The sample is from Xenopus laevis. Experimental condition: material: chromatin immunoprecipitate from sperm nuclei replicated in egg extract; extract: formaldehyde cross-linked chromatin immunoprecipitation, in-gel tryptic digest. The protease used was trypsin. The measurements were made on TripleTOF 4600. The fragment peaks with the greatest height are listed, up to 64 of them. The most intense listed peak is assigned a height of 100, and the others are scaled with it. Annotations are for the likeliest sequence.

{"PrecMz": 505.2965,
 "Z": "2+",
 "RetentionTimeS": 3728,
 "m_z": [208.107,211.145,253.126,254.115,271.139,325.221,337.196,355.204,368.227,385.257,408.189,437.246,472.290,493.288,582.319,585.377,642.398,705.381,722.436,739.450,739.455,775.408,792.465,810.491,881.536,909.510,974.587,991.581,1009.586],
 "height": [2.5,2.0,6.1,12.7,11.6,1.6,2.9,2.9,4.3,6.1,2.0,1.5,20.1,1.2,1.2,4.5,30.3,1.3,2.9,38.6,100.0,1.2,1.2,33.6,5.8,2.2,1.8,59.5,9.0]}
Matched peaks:
y7 739.450
y8 810.491
y6 642.398
y4 472.290
b3-NH3 254.115
b3 271.139
precursor 1009.586
b3-H2O 253.126
y3 385.257
y9 881.536
y5 585.377
y3-NH3 368.227
y7-NH3 722.436
int PL 211.145
b5-NH3 408.189
y8-H2O 792.465
Candidate: QAAPGLSPLR [99%]
Molecular formula: C44H76N14O13
Calculated mass: 1008.5716 Da
Share of listed intensity explained: 52%
Cleavages seen: 7 of 9
From protein: CDGSH iron-sulfur domain-containing protein 3, mitochondrial (LOC108708105, A0A1L8HEC8)
Organism: Xenopus laevis
Neutral mass: 1008.578 Da
Residues whose order the peaks leave open: P8-R10